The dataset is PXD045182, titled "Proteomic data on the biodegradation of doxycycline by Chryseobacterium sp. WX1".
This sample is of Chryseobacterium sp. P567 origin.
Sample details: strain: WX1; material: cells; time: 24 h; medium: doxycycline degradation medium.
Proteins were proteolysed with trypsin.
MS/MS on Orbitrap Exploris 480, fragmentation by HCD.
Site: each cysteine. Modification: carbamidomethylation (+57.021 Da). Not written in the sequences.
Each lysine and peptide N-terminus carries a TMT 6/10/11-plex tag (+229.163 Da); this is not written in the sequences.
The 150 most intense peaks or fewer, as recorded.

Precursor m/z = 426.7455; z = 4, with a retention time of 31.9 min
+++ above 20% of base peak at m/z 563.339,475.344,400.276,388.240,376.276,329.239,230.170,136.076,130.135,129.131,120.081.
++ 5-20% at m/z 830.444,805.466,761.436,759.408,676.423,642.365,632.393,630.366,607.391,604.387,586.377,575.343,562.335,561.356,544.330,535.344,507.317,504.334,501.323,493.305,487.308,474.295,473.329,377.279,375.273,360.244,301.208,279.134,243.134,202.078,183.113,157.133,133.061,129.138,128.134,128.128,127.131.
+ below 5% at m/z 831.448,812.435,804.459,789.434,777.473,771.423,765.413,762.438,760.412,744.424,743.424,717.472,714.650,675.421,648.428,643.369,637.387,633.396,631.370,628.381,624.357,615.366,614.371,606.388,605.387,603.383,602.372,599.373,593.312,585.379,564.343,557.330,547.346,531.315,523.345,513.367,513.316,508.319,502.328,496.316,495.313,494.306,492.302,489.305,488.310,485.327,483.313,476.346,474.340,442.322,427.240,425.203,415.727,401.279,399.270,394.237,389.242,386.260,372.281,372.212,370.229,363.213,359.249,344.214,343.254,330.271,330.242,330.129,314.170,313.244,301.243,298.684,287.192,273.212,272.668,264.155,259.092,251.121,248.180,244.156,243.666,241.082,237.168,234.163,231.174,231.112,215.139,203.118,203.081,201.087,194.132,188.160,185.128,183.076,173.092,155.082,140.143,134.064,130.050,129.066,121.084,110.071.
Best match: GTIEEAIEAGQK
Conf.: 0.99
Other possibilities: nothing close
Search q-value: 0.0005
Observed mass: 1702.953 Da
Order not shown by the fragments: none
Ion assignments: 127.131 is reporter ion, 128.128 is reporter ion, 128.134 is reporter ion, 129.131 is reporter ion, 129.138 is reporter ion, 130.135 is reporter ion, 230.170 is tag ion, 231.174 is tag ion isotope, 244.156 is y2-NH3^2, 272.668 is y3-NH3^2, 287.192 is b1, 314.170 is internal EAI, 330.129 is internal EEA, 359.249 is y1-NH3, 360.244 is a2, 370.229 is b2-H2O, 372.212 is y5-H2O^2, 376.276 is y1, 377.279 is y1 isotope, 388.240 is b2, 389.242 is b2 isotope, 473.329 is a3, 483.313 is b3-H2O, 487.308 is y2-NH3, 488.310 is y2-NH3 isotope, 501.323 is b3, 502.328 is b3 isotope, 504.334 is y2, 544.330 is y3-NH3, 561.356 is y3, 602.372 is a4, 615.366 is y4-NH3, 630.366 is b4, 631.370 is b4 isotope, 632.393 is y4, 633.396 is y4 isotope, 743.424 is y5-H2O, 744.424 is y5-H2O isotope, 759.408 is b5, 760.412 is b5 isotope, 761.436 is y5, 762.438 is y5 isotope, 812.435 is b6-H2O, 830.444 is b6, 831.448 is b6 isotope